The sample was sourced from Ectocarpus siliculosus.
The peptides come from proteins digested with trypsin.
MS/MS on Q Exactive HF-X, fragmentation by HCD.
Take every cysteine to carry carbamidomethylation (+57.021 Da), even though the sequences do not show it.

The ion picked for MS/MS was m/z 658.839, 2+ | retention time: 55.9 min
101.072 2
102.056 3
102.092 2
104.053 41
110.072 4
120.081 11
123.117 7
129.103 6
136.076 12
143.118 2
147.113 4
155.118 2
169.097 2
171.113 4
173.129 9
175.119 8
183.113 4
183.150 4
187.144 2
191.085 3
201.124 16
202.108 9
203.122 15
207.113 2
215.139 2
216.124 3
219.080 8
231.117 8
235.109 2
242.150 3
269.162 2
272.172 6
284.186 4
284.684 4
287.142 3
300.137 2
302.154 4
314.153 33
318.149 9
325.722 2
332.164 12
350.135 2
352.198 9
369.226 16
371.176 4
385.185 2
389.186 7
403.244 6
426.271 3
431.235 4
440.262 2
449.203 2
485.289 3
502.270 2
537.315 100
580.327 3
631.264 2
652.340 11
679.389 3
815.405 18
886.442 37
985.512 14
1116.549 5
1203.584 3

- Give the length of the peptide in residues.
  It has 12 residues.

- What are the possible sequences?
  1) LSMVAYDPAPPR (almost certain, 99%)

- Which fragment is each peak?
  104.053	imm(M)
136.076	imm(Y)
143.118	internal VA-CO
169.097	internal PA
171.113	internal VA
173.129	a2
175.119	y1
183.113	b2-H2O
191.085	internal SM-CO
201.124	b2
203.122	internal MV-CO
207.113	internal AY-CO
219.080	internal SM
231.117	internal MV
235.109	internal AY
272.172	y2
300.137	internal SMV-H2O
302.154	internal MVA
314.153	b3-H2O
318.149	internal SMV
332.164	b3
350.135	internal AYD
352.198	y3-NH3
369.226	y3
389.186	internal SMVA
431.235	b4
440.262	y4
449.203	internal VAYD
502.270	b5
537.315	y5
652.340	y6
815.405	y7
886.442	y8
985.512	y9
1116.549	y10
1203.584	y11

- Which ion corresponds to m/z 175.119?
  Peak at m/z 175.119, assigned y1: the last residue (R), charge 1+.

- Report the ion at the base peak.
  m/z 537.315 = y5; the last 5 residues (PAPPR), charge 1+.